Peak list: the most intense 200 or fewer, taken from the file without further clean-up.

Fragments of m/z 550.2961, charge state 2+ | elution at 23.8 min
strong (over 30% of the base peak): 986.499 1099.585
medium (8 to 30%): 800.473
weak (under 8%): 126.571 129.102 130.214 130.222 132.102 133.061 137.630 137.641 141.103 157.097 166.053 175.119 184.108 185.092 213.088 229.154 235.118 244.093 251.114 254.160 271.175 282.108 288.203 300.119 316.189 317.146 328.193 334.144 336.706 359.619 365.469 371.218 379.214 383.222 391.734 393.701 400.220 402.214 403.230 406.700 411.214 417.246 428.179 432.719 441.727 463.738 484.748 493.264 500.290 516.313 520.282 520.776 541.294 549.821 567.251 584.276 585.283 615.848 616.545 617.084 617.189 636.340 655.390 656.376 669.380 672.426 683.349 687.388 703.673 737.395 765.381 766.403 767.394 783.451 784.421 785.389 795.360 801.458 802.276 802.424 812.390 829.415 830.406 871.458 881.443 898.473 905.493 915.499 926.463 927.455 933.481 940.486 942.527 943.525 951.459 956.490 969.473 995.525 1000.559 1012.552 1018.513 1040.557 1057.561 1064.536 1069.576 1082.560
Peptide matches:
  SPDQRVERL 99%
PTMs: none; Molecular formula: C45H78N16O16; Calculated mass: 1098.5782 Da; Error: -0.5 ppm; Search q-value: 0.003; From protein: Inhibitor of growth protein 5 (ING5, Q8WYH8); Location: 57-65; Measured neutral mass: 1098.578 Da; Order not fixed by the main ion series: none
Peak labels:
y(1) 132.102
a(2) 157.097
b(2) 185.092
y(2)-17 271.175
b(3)-18 282.108
y(2) 288.203
b(3) 300.119
y(5)-17^2 328.193
y(5)^2 336.706
y(6)-18^2 391.734
y(3)-17 400.220
b(7)^2 406.700
y(3) 417.246
b(4) 428.179
b(8)^2 484.748
y(4) 516.313
prec-18^2 541.294
b(5)-17 567.251
b(5) 584.276
b(5) isotope 585.283
y(5)-17 655.390
y(5) 672.426
b(6) 683.349
y(6)-17 783.451
b(7)-17 795.360
y(6) 800.473
b(7) 812.390
y(7)-17 898.473
y(7) 915.499
b(8)-17 951.459
y(8)-17 995.525
y(8) 1012.552
prec 1099.585

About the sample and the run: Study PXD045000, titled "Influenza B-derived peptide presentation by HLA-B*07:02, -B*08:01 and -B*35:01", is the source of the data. Material from Homo sapiens was analysed. No digest: the peptides were measured without adding a protease. Data were collected on Q Exactive.